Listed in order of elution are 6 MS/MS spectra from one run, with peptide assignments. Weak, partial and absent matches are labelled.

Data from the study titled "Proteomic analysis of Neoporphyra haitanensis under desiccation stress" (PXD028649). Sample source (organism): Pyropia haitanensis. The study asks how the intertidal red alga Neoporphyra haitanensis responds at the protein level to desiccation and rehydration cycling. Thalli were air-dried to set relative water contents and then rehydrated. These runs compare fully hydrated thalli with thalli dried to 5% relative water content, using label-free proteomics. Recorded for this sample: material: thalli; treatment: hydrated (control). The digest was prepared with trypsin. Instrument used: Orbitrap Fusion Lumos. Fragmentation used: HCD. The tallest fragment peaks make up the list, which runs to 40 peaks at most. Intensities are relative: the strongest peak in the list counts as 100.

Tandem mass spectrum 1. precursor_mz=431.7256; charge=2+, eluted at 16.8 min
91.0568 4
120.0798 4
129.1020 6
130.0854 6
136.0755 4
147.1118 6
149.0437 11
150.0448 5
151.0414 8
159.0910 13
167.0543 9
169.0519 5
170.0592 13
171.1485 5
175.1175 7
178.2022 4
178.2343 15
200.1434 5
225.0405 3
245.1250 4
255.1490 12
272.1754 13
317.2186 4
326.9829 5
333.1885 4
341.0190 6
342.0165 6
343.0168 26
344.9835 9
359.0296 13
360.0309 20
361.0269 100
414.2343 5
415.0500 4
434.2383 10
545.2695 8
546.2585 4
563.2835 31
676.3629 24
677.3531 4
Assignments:
ion	m/z
y1	175.1175
y3	333.1885
y4	434.2383
y5	563.2835
y6	676.3629
y2-NH3	245.1250
y5-H2O	545.2695
y5-NH3	546.2585
a2	272.1754
immonium W	159.0910
Candidate: WLETASR
Probability: 95%
Runners-up: nothing close
Mods: none
Theoretical neutral mass: 861.4345 Da
Error: +2.5 ppm
Intensity explained: 27%
From protein: Uncharacterized protein (I4F81_001906, A0ACC3BMU9)

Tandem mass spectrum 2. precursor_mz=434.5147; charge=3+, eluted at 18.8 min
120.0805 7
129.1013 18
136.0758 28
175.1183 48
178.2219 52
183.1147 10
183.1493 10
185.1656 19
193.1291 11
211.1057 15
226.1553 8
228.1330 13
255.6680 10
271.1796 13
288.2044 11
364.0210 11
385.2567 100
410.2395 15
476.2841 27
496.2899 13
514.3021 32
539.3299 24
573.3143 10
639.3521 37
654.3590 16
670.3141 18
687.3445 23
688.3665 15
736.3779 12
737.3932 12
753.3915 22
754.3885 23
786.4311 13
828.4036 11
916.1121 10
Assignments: none
Candidate: not identified

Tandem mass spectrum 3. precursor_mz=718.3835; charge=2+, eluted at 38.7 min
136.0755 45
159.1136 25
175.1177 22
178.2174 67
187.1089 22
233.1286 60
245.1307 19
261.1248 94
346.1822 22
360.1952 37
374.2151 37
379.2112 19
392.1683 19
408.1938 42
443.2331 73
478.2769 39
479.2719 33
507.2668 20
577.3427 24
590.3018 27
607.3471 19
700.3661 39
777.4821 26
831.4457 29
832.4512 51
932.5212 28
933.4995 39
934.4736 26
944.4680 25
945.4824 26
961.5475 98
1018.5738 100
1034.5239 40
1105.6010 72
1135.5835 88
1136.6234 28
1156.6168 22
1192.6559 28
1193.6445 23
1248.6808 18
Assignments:
ion	m/z
y1	175.1177
y3	379.2112
y4	478.2769
y5	577.3427
y9	961.5475
y10	1018.5738
y11	1105.6010
y12	1192.6559
Candidate: AATSSGPSSLVVFGR
Probability: 99%
Runners-up: nothing close
Mods: none
Theoretical neutral mass: 1434.7467 Da
Error: +4.0 ppm
Intensity explained: 26%
From protein: Uncharacterized protein (I4F81_006105, A0ACC3BZZ4)

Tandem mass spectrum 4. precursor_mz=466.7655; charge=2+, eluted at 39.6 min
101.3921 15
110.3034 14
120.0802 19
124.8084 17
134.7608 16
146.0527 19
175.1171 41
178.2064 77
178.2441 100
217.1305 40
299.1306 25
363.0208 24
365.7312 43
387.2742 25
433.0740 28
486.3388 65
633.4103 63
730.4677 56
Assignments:
ion	m/z
y1	175.1171
y3	387.2742
y4	486.3388
y5	633.4103
y6	730.4677
y6^2	365.7312
immonium F	120.0802
Candidate: SDPFVVLR
Probability: 95%
Runners-up: nothing close
Mods: none
Theoretical neutral mass: 931.5127 Da
Error: +4.0 ppm
Intensity explained: 45%
From protein: Uncharacterized protein (I4F81_012084, A0ACC3CH69)

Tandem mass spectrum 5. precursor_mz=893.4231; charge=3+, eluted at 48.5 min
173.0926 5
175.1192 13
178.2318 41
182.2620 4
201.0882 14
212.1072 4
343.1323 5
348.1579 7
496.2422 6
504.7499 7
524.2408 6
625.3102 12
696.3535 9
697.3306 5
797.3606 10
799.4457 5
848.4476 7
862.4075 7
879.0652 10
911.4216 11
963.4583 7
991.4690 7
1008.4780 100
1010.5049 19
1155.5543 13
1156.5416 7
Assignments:
ion	m/z
y1	175.1192
y4	524.2408
y5	625.3102
y8	911.4216
y9	1008.4780
y9^2	504.7499
y10	1155.5543
b2	201.0882
b3	348.1579
b8	797.3606
y9-NH3	991.4690
b10-H2O	963.4583
a2	173.0926
Candidate: AEFFGTSGAITVNNNFPNTATYADR
Probability: 90%
Runners-up: nothing close
Mods: none
Theoretical neutral mass: 2677.2409 Da
Error: +2.5 ppm
Intensity explained: 62%
From protein: Uncharacterized protein (I4F81_002438, A0ACC3BPD0)

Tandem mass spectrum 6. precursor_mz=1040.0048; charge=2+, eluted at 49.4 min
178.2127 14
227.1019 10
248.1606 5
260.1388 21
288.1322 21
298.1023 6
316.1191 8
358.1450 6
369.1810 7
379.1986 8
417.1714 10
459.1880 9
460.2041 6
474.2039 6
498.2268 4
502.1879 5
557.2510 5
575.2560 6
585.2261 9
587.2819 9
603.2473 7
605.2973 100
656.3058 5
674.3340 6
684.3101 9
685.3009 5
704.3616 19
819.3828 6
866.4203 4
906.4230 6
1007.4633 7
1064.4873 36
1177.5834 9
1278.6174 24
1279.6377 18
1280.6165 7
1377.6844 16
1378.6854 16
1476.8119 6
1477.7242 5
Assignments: none
Candidate: not identified